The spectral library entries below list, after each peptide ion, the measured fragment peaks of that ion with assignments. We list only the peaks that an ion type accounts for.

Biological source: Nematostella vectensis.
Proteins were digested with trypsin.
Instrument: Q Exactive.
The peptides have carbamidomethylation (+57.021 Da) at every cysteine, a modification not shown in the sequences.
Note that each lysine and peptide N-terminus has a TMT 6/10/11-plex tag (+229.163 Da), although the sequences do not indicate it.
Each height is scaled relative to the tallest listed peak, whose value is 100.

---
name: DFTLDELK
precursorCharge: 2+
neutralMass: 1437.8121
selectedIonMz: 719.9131
m_z: [120.08,230.17,345.20,376.27,464.27,489.36,492.26,565.32,575.30,593.31,600.39,618.40,678.40,706.39,710.91,733.43,821.42,846.51,922.47,947.56,950.46,1035.55,1063.55,1094.63]
y: [5,100,74,61,17,37,28,10,7,35,8,60,6,20,21,30,85,19,10,22,48,5,22,27]
annotation: ["immonium F","tag ion","b1","y1","a2","y2","b2","a3","b3-H2O","b3","y3-H2O","y3","a4","b4","p-H2O(2+)","y4","b5","y5","a6","y6","b6","a7","b7","y7"]
Confidence: confident

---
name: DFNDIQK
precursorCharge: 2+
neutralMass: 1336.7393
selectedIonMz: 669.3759
m_z: [120.08,230.17,345.20,376.27,377.14,464.27,486.32,492.26,504.33,578.31,606.31,617.42,721.33,732.44,834.42,846.48,934.48,962.47,993.55]
y: [8,94,45,39,3,10,3,12,31,4,13,49,100,11,24,12,4,20,21]
annotation: ["immonium F","tag ion","b1","y1","internal-FND","a2","y2-H2O","b2","y2","a3","b3","y3","b4","y4","b5","y5","a6","b6","y6"]
Confidence: confident

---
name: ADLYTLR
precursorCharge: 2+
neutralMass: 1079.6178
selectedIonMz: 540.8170
m_z: [112.09,136.08,158.09,175.12,187.14,215.14,230.17,271.18,273.21,288.20,301.21,372.22,389.25,416.23,501.32,529.32,531.81,552.31,664.38,665.40,692.38,765.43,775.42,780.42,793.43]
y: [10,31,21,100,12,7,26,15,6,15,9,6,4,56,4,41,7,5,10,52,43,7,22,9,34]
annotation: ["immonium R-NH3","immonium Y","y1-NH3","y1","internal-TL-CO","internal-TL","tag ion","y2-NH3","a1","y2","b1","y3-NH3","y3","b2","a3","b3","p-H2O(2+)","y4","a4","y5","b4","a5","b5-H2O","y6","b5"]
Confidence: confident